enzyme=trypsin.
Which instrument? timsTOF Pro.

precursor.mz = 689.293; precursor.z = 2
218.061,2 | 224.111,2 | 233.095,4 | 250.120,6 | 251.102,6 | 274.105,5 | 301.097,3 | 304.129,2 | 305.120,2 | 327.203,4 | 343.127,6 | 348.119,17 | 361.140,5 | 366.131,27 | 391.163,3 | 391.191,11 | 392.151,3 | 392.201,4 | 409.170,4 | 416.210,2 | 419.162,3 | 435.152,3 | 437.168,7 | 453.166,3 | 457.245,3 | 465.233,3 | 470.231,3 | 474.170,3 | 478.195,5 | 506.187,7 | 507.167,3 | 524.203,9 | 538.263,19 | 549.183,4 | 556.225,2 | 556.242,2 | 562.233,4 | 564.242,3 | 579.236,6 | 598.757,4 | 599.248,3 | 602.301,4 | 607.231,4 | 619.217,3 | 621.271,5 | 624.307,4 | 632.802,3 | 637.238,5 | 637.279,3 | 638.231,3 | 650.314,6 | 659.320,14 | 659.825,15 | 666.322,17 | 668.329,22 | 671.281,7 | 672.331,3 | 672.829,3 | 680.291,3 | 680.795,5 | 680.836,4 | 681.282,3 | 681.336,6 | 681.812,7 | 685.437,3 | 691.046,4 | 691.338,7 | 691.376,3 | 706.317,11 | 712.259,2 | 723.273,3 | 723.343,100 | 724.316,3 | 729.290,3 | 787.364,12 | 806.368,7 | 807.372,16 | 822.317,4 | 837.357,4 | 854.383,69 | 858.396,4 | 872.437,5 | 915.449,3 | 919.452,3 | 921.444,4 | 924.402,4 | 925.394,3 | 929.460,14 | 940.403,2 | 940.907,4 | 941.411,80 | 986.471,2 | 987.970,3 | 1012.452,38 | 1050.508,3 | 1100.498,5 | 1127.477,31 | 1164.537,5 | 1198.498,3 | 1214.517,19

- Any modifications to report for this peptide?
  No modifications to list.

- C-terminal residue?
  Arginine, i.e. R.

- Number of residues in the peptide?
  12 residues in total.

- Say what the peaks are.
  233.095 is b2-H2O, 251.102 is b2, 274.105 is internal SDA, 348.119 is b3-H2O, 366.131 is b3, 391.191 is y3, 409.170 is a4, 419.162 is b4-H2O, 437.168 is b4, 506.187 is b5-H2O, 524.203 is b5, 538.263 is y4, 564.242 is y10++, 598.757 is y11-H2O++, 599.248 is y11-NH3++, 637.238 is b6-H2O, 666.322 is y5, 680.291 is precursor-H2O++, 706.317 is y6-NH3, 712.259 is b7, 723.343 is y6, 822.317 is b8-H2O, 837.357 is y7-NH3, 854.383 is y7, 924.402 is y8-NH3, 941.411 is y8, 1012.452 is y9, 1127.477 is y10, 1214.517 is y11

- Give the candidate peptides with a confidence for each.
  YSDASMGQFSER, 99%

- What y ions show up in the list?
  y3, y4, y5, y6, y7, y8, y9, y10 and y11.

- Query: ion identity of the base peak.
  mz=723.343; ion=y6; description=the last 6 residues (GQFSER), charge 1+

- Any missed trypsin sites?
  It has none.

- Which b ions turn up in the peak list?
  b2, b3, b4, b5 and b7.